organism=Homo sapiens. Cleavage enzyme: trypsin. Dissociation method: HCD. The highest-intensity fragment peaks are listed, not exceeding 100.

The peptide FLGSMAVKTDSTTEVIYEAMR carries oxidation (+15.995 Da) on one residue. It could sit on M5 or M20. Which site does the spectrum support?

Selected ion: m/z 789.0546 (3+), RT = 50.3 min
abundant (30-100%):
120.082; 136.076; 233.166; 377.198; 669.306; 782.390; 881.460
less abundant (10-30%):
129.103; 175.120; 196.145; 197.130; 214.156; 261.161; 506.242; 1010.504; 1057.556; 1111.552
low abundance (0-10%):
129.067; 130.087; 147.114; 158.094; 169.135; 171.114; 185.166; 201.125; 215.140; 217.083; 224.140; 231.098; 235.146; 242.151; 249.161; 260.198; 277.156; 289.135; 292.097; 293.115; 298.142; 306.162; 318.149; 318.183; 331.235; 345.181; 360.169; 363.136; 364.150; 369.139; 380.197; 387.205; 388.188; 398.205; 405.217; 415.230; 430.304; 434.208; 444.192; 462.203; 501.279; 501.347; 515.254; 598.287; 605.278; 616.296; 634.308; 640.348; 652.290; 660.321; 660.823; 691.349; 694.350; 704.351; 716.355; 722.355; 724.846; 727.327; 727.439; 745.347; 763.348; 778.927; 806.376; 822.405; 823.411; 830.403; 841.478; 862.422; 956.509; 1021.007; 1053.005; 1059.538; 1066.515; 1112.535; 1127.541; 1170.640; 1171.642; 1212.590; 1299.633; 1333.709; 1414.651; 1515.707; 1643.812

y5 at 669.306, y6 at 782.390 and y7 at 881.460 can be explained by M5 but not by M20. The site is M5, and the peptide is written FLGSM[Oxidation]AVKTDSTTEVIYEAMR.

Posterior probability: 99%
Peak labels: y1 at 175.120 | y2 at 306.162 | y3 at 377.198 | y4 at 506.242 | y5 at 669.306 | y6 at 782.390 | y7 at 881.460 | y8 at 1010.504 | y9 at 1111.552 | y10 at 1212.590 | y11 at 1299.633 | y12 at 1414.651 | y13 at 1515.707 | y14 at 1643.812 | y14^2 at 822.405 | y19^2 at 1053.005 | b2 at 261.161 | b3 at 318.183 | b4 at 405.217 | b7 at 722.355 | y1-NH3 at 158.094 | y2-NH3 at 289.135 | y3-NH3 at 360.169 | y10-NH3^2 at 598.287 | y19-CH4SO^2 at 1021.007 | b4-H2O at 387.205 | b6-H2O at 605.278 | b7-H2O at 704.351 | a2 at 233.166 | LG internal at 171.114 | TD internal at 217.083 | TE internal at 231.098 | IY-CO internal at 249.161 | IY internal at 277.156 | GSM[Oxidation] internal at 292.097 | YE internal at 293.115 | M[Oxidation]AV internal at 318.149 | KTD internal at 345.181 | GSM[Oxidation]A internal at 363.136 | YEA internal at 364.150 | immonium F at 120.082 | immonium Y at 136.076